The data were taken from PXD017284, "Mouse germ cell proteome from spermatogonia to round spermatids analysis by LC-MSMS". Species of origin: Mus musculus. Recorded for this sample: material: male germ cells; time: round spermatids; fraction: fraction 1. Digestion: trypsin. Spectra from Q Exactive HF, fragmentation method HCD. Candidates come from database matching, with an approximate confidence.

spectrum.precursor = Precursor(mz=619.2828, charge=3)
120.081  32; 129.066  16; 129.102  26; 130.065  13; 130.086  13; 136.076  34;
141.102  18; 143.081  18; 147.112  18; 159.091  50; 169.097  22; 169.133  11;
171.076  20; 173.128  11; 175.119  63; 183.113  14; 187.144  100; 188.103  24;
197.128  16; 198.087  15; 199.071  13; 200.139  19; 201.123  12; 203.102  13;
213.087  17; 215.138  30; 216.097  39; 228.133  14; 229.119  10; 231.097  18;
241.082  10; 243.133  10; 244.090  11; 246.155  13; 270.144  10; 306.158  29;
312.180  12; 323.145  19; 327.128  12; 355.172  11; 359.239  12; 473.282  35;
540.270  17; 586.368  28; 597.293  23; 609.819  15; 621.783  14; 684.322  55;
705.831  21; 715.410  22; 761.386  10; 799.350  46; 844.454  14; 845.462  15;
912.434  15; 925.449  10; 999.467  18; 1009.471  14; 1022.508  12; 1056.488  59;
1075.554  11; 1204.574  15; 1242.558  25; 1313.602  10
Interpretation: NTETPAWGSLN(deam)SGPMHR (confidence 99%)
Modifications: deamidation on N11
Elemental formula: C78H118N24O27S
Mass error: -2.9 ppm
Bonds covered: 13 of 16
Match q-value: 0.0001
Protein: Nuclear pore complex protein Nup50 (Nup50l, Q3V2K7)
Organism: Mus musculus
Observed mass: 1854.827 Da
Order not fixed by the main ion series: N1-T2, E3-T4, P14-M15
Assigned peaks:
120.081  32 ?; 129.066  16 ?; 129.102  26 ?; 130.065  13 ?; 130.086  13 ?; 136.076  34 ?;
141.102  18 ?; 143.081  18 ?; 147.112  18 ?; 159.091  50 imm(W); 169.097  22 ?; 169.133  11 ?;
171.076  20 ?; 173.128  11 ?; 175.119  63 y1+; 183.113  14 ?; 187.144  100 ?; 188.103  24 a2+;
197.128  16 ?; 198.087  15 b2-H2O+; 199.071  13 b2-NH3+; 200.139  19 ?; 201.123  12 ?; 203.102  13 ?;
213.087  17 ?; 215.138  30 ?; 216.097  39 b2+; 228.133  14 ?; 229.119  10 ?; 231.097  18 ?;
241.082  10 ?; 243.133  10 ?; 244.090  11 ?; 246.155  13 ?; 270.144  10 internal TPA; 306.158  29 ?;
312.180  12 y2+; 323.145  19 ?; 327.128  12 b3-H2O+; 355.172  11 ?; 359.239  12 ?; 473.282  35 ?;
540.270  17 y4+; 586.368  28 ?; 597.293  23 y5+; 609.819  15 ?; 621.783  14 y11++; 684.322  55 y6+;
705.831  21 y13++; 715.410  22 ?; 761.386  10 ?; 799.350  46 y7+; 844.454  14 ?; 845.462  15 ?;
912.434  15 y8+; 925.449  10 ?; 999.467  18 y9+; 1009.471  14 ?; 1022.508  12 ?; 1056.488  59 y10+;
1075.554  11 ?; 1204.574  15 ?; 1242.558  25 y11+; 1313.602  10 y12+